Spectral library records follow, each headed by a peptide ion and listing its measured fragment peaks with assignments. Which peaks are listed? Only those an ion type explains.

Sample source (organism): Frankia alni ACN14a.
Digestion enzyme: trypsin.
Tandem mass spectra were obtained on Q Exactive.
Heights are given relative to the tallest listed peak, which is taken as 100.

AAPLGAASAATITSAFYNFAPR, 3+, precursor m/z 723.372
(175.12,63.5) "y1"
(240.13,21.5) "b3"
(255.14,15.3) "y2-NH3"
(272.17,54.5) "y2"
(339.20,17.9) "int APLG"
(343.21,30.1) "y3"
(410.24,24.3) "b5"
(490.28,27.1) "y4"
(639.35,24.9) "b8"
(767.38,83.8) "y6"
(914.45,100.0) "y7"
(985.49,47.2) "y8"
(1072.52,64.4) "y9"
(1173.57,66.5) "y10"
Est. probability: 0.90